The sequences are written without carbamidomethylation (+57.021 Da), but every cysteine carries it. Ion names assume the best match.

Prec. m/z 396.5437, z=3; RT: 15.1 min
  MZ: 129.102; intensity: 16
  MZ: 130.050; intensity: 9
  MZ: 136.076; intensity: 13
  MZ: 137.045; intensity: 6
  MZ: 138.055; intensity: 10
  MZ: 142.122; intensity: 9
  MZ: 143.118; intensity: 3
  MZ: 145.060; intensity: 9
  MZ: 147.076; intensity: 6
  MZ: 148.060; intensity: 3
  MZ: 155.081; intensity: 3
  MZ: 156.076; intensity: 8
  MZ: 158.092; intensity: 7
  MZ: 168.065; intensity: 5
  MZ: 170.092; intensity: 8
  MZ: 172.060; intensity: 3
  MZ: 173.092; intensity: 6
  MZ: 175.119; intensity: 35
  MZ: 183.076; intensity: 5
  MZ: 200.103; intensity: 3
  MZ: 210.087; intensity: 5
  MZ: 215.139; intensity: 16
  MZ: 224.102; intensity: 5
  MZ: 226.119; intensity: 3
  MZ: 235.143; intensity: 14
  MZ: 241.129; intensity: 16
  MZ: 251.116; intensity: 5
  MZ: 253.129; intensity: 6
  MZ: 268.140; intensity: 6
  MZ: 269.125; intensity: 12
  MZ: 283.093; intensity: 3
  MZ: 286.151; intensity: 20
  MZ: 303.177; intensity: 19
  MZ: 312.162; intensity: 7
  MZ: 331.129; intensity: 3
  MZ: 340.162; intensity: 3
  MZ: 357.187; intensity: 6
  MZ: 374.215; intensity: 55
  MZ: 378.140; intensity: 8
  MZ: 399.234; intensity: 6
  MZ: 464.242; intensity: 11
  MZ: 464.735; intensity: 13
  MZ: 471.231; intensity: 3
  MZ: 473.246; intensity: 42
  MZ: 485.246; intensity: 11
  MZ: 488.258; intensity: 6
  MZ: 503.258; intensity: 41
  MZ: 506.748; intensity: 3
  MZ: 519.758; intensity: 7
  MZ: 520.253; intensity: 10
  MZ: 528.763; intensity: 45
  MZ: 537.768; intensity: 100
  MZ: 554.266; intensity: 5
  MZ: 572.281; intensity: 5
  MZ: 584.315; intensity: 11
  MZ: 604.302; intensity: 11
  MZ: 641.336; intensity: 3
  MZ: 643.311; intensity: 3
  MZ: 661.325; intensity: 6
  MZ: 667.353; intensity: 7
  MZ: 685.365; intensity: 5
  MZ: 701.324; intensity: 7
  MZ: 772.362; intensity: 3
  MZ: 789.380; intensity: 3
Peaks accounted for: 175.119 -> y1 +R; 303.177 -> y2 +Q; 374.215 -> y3 +A; 503.258 -> y4 +E; 604.302 -> y5 +T; 661.325 -> y6 +G; 789.380 -> y7 +Q; 473.246 -> y8²⁺ +R; 537.768 -> y9²⁺ +E; 399.234 -> b3 +LER; 584.315 -> b5 +QG; 685.365 -> b6 +T; 158.092 -> y1-NH3; 286.151 -> y2-NH3; 357.187 -> y3-NH3; 485.246 -> y4-H2O; 643.311 -> y6-H2O; 772.362 -> y7-NH3; 464.242 -> y8-H2O²⁺; 464.735 -> y8-NH3²⁺; 528.763 -> y9-H2O²⁺; 667.353 -> b6-H2O; 215.139 -> a2; 200.103 -> internal AQ; 471.231 -> internal ERQG
Possible peptides: {"LERQGTEAQR": 0.99}
Elemental formula: C47H82N18O18
Intensity explained: 64%
Backbone bonds with an ion: 9 of 9
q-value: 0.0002
Species: Homo sapiens
Precursor neutral mass: 1186.609 Da

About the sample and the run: Material from Homo sapiens was analysed. Recorded for this sample: material: lens fiber cells; extract: urea-insoluble fraction; lens region: cortex. Digestion protease: trypsin. Spectra were recorded on Q Exactive using HCD fragmentation.